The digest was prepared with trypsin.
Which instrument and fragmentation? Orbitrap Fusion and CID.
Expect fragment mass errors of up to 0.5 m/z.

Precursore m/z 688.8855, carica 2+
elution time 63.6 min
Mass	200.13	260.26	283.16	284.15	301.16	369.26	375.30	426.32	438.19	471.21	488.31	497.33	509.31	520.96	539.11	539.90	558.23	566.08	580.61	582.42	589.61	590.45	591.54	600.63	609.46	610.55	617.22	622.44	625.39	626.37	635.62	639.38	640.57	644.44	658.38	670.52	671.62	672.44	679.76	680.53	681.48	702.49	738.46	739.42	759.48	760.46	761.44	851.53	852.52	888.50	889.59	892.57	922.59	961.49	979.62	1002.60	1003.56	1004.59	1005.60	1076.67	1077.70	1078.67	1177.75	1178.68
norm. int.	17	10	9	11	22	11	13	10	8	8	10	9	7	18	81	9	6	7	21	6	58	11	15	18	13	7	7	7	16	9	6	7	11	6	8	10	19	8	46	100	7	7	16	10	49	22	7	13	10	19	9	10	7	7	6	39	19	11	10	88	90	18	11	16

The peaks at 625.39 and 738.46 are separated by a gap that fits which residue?
The peaks are 113.07 apart, matching leucine or isoleucine (L/I) with residue mass 113.08.

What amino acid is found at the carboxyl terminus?
That is arginine (R).

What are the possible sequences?
QATPGALLQAGPPR [high]

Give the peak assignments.
369.26: y3
426.32: y4
497.33: y5
625.39: y6
738.46: y7
851.53: y8
922.59: y9
979.62: y10
1076.67: y11
539.11: y11^2+
1177.75: y12
589.61: y12^2+
200.13: b2
301.16: b3
639.38: b7
961.49: y10-18
283.16: b3-18
284.15: b3-17
438.19: b5-17
509.31: b6-17
622.44: b7-17
679.76: precursor-18^2+

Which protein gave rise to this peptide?
U5 small nuclear ribonucleoprotein 40 kDa protein (SNRNP40, Q96DI7), residues 38 to 51.